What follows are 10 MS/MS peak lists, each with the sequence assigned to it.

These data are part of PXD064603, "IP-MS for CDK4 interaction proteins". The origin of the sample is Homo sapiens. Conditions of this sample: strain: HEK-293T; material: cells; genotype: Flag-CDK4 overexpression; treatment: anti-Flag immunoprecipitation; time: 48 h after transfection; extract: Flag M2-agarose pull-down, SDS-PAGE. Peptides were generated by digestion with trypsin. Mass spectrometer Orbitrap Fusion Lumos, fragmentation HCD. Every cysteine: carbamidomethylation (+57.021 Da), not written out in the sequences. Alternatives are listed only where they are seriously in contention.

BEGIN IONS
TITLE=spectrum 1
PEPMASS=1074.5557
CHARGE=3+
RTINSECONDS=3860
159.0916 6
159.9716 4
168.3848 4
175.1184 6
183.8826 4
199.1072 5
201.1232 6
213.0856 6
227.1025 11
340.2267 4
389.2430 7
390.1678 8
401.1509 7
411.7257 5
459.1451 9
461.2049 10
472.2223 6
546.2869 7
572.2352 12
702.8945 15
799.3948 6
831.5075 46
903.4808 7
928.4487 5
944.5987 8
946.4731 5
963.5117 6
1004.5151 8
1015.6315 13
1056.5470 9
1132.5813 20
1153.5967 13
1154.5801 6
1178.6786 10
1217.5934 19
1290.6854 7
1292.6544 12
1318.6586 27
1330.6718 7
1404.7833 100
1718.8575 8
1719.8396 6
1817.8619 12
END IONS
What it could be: {"VVIQYHYTQWPDMGVPEYALPVLTFVR": "probable"}
Ions assigned:
y1 175.1184
y7 831.5075
y8 944.5987
y9 1015.6315
y10 1178.6786
y12 1404.7833
y12^2 702.8945
b7 903.4808
b8 1004.5151
b9 1132.5813
b10 1318.6586
b15 1817.8619
y11-NH3 1290.6854
PE-CO internal 199.1072
PD internal 213.0856
PE internal 227.1025
PEY internal 390.1678
PDMG internal 401.1509
PEYA internal 461.2049
Imm-W 159.0916

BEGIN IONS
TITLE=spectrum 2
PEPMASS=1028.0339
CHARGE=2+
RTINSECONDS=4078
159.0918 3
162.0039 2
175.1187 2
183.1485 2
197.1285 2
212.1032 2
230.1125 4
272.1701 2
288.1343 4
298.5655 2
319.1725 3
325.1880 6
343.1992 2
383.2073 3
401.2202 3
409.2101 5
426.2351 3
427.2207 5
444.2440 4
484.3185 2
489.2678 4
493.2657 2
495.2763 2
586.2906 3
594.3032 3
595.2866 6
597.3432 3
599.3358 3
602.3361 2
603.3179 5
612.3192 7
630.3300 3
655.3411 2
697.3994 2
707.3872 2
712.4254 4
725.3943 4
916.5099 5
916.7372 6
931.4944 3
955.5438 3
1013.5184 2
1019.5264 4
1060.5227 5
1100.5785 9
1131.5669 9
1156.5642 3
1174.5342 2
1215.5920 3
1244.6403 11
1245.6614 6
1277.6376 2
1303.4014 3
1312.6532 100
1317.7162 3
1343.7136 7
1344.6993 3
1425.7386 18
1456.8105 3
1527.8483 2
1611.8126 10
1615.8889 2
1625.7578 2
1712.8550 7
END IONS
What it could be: {"QTLTWIPDSFFSSLLSGR": "secure"}
Ions assigned:
y1 175.1187
y3 319.1725
y10 1100.5785
y11 1215.5920
y12 1312.6532
y13 1425.7386
y14 1611.8126
y15 1712.8550
b2 230.1125
b3 343.1992
b4 444.2440
b5 630.3300
b2-H2O 212.1032
b3-H2O 325.1880
b4-H2O 426.2351
b4-NH3 427.2207
b5-H2O 612.3192
b6-H2O 725.3943
parent-NH3^2 1019.5264
TW internal 288.1343
LTW-H2O internal 383.2073
LTW internal 401.2202
Imm-W 159.0918

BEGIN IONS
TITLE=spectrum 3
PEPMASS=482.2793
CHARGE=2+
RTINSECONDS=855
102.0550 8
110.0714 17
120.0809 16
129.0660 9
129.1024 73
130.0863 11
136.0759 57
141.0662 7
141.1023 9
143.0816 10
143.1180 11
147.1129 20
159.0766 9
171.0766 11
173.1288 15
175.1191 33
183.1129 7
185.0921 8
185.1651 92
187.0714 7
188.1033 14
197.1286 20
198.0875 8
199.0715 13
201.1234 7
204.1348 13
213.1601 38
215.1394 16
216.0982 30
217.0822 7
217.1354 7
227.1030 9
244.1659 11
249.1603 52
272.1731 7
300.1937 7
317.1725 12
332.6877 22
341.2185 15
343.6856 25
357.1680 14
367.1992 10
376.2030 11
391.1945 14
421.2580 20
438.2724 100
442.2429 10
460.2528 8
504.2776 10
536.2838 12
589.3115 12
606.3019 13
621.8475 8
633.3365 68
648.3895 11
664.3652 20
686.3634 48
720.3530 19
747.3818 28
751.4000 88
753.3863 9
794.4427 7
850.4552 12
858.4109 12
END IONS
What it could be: {"LVSPEPPPK": "secure"}
Ions assigned:
y1 147.1129
y2 244.1659
y3 341.2185
y4 438.2724
y6 664.3652
y6^2 332.6877
y7 751.4000
y7^2 376.2030
b2 213.1601
b3 300.1937
y1-H2O 129.1024
y1-NH3 130.0863
y7-H2O^2 367.1992
a2 185.1651
Imm-E 102.0550

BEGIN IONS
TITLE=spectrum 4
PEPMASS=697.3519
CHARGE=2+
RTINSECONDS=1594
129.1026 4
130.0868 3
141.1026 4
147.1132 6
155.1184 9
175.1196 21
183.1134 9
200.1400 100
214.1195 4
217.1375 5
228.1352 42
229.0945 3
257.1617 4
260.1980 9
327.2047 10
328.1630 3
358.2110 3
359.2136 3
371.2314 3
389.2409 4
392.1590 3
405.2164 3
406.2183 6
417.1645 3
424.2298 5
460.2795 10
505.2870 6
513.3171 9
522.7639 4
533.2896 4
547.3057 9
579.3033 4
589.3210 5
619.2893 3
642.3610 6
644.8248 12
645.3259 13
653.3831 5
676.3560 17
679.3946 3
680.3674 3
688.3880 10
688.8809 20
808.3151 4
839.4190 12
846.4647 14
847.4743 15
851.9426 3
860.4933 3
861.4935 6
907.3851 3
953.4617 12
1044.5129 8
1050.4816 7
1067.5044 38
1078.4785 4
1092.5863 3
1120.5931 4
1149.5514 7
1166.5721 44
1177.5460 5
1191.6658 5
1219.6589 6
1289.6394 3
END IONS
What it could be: {"NIVNNYSEAEIK": "secure"}
Ions assigned:
y1 147.1132
y2 260.1980
y3 389.2409
y4 460.2795
y5 589.3210
y6 676.3560
y7 839.4190
y8 953.4617
y9 1067.5044
y10 1166.5721
b2 228.1352
b3 327.2047
y1-H2O 129.1026
y1-NH3 130.0868
y3-H2O 371.2314
y9-NH3 1050.4816
y10-NH3 1149.5514
a2 200.1400
VN internal 214.1195
NN internal 229.0945
VNN internal 328.1630
NNY internal 392.1590
SEAE internal 417.1645

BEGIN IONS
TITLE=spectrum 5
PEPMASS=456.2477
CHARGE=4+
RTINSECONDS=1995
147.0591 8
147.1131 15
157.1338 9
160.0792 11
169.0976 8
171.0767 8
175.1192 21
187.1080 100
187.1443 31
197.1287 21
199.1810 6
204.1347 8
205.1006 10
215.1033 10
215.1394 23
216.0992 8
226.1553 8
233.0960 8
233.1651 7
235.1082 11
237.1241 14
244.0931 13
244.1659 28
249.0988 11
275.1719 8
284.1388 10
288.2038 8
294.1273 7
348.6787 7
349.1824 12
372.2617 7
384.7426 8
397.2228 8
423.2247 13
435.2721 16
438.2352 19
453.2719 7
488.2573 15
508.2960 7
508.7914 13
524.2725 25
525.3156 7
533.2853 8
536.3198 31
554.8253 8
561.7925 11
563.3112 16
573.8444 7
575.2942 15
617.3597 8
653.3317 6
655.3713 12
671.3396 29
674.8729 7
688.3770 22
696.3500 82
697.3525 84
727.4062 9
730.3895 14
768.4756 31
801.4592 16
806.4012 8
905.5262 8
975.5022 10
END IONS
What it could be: {"MTIQDSLQHPWIKPK": "secure"}
Ions assigned:
y1 147.1131
y2 244.1659
y3 372.2617
y6 768.4756
y6^2 384.7426
y7^2 453.2719
y9^2 573.8444
y10^2 617.3597
y11^2 674.8729
b2 233.0960
y2-H2O 226.1553
y8-NH3^2 508.7914
y12-NH3^2 730.3895
a2 205.1006

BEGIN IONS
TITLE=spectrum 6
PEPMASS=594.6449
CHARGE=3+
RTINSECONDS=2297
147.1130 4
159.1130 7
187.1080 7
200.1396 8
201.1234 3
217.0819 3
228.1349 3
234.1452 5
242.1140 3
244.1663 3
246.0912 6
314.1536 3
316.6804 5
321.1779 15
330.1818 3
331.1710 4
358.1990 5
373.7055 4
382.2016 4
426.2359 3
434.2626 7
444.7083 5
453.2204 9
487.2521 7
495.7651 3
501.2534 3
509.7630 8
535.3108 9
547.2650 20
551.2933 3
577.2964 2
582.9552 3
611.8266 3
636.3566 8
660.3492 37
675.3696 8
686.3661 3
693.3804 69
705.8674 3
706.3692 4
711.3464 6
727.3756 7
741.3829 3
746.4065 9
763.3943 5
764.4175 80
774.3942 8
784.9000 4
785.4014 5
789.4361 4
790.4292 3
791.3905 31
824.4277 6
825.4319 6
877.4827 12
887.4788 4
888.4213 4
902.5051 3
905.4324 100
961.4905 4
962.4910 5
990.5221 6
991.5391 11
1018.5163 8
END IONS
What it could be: {"FRQDLMNIAGTTLSSK": "secure"}
Ions assigned:
y1 147.1130
y2 234.1452
y3 321.1779
y4 434.2626
y5 535.3108
y6 636.3566
y7 693.3804
y8 764.4175
y10 991.5391
b4 547.2650
b5 660.3492
b6 791.3905
b7 905.4324
b7^2 453.2204
b8 1018.5163
b8^2 509.7630
y7-H2O 675.3696
y8-H2O 746.4065
y8-H2O^2 373.7055
b7-NH3^2 444.7083
b8-NH3^2 501.2534
a6 763.3943
a8 990.5221
NI-CO internal 200.1396
LS internal 201.1234
NI internal 228.1349
MN internal 246.0912

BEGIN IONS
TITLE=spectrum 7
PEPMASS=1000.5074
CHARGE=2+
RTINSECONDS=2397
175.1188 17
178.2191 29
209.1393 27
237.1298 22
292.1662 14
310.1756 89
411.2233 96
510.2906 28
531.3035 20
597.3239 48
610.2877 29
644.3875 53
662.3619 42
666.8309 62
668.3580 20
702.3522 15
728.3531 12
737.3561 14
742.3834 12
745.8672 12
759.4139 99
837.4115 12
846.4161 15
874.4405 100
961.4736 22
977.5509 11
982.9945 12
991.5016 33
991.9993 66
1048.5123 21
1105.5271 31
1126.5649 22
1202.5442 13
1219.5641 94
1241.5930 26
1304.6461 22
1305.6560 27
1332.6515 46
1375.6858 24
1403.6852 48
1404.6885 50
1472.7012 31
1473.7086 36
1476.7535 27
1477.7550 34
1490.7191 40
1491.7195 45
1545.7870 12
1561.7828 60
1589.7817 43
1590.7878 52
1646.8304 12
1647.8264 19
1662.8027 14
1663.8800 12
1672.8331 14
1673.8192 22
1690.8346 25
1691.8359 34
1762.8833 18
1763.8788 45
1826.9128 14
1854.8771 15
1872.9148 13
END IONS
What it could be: {"RFNLIDDSSGNLASVTYK": "secure"}
Ions assigned:
y2 310.1756
y3 411.2233
y4 510.2906
y5 597.3239
y6 668.3580
y11 1126.5649
y12 1241.5930
b4 531.3035
b5 644.3875
b6 759.4139
b7 874.4405
b8 961.4736
b9 1048.5123
b10 1105.5271
b11 1219.5641
b11^2 610.2877
b12 1332.6515
b12^2 666.8309
b13 1403.6852
b13^2 702.3522
b14 1490.7191
b14^2 745.8672
b15 1589.7817
b16 1690.8346
y2-H2O 292.1662
b6-NH3 742.3834
b11-NH3 1202.5442
b14-H2O 1472.7012
b14-NH3 1473.7086
b14-NH3^2 737.3561
b16-H2O 1672.8331
b16-NH3 1673.8192
b16-NH3^2 837.4115
a13 1375.6858
parent-H2O^2 991.5016
parent-NH3^2 991.9993
b13 isotope 1404.6885
b14 isotope 1491.7195
b15 isotope 1590.7878
b16 isotope 1691.8359

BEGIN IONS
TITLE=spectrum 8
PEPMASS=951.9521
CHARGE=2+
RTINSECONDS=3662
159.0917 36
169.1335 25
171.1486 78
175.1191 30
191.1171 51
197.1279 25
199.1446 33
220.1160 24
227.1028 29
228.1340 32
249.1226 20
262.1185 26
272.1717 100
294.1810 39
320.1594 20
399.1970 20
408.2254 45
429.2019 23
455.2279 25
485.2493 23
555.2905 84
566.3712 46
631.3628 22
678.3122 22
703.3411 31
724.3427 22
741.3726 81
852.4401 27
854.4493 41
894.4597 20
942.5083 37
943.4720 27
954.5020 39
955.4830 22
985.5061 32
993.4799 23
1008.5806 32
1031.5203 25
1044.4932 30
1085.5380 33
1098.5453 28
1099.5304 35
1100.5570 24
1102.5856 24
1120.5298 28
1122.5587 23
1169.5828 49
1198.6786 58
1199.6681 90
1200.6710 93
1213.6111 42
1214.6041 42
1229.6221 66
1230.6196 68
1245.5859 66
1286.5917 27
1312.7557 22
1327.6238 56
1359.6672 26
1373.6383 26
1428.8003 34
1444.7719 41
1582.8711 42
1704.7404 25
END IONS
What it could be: {"VVDDFNNNMLWFNFK": "probable"}
Ions assigned:
y2 294.1810
y3 408.2254
y4 555.2905
y5 741.3726
y6 854.4493
y7 985.5061
y8 1099.5304
y10 1327.6238
y13 1704.7404
b2 199.1446
b4 429.2019
y5-NH3 724.3427
a2 171.1486
Imm-W 159.0917

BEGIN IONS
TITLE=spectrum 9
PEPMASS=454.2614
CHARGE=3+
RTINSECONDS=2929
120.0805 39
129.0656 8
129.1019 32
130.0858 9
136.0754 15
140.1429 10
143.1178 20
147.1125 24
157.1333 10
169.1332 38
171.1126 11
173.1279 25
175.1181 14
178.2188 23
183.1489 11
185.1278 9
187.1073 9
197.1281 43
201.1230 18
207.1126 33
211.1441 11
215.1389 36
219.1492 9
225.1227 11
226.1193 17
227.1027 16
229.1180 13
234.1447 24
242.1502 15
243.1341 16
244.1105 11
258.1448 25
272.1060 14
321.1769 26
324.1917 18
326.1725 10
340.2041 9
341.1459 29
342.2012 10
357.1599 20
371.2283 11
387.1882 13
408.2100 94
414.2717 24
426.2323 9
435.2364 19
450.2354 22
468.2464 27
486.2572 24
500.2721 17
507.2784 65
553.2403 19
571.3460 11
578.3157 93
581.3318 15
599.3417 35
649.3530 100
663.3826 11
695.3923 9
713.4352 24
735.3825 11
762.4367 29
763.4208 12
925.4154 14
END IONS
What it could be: {"EIVSGLLAAVSSSK": "secure"}
Ions assigned:
y1 147.1125
y2 234.1447
y3 321.1769
y4 408.2100
y5 507.2784
y6 578.3157
y7 649.3530
y8 762.4367
b2 243.1341
b3 342.2012
b5 486.2572
b6 599.3417
y1-H2O 129.1019
y1-NH3 130.0858
b2-H2O 225.1227
b3-H2O 324.1917
b5-H2O 468.2464
b6-H2O 581.3318
a2 215.1389
a6 571.3460
GL-CO internal 143.1178
LA-CO internal 157.1333
GL internal 171.1126
LA internal 185.1278
VS internal 187.1073
AAV internal 242.1502
SGL internal 258.1448
SGLL internal 371.2283

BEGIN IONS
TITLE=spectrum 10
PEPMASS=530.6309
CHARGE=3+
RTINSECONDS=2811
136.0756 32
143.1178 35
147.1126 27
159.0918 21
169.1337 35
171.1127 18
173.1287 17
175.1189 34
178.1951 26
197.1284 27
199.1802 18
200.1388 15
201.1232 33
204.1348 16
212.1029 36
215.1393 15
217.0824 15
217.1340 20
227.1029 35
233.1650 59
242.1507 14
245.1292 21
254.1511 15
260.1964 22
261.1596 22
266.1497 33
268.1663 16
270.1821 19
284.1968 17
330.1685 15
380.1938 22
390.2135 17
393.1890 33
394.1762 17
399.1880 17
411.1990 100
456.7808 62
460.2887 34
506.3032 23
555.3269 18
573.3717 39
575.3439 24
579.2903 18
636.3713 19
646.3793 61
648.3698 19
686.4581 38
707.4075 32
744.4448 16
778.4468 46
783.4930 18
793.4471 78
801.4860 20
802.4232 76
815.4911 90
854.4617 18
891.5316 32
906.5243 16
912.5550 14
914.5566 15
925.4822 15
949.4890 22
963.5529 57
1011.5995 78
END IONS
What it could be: {"QAPNPAPVALQLWGK": "secure"}
Ions assigned:
y1 147.1126
y2 204.1348
y3 390.2135
y6 744.4448
y8 914.5566
y9 1011.5995
y9^2 506.3032
b4 411.1990
b6 579.2903
b4-H2O 393.1890
b4-NH3 394.1762
PAP internal 266.1497
APV internal 268.1663
VAL internal 284.1968
APNP internal 380.1938
Imm-W 159.0918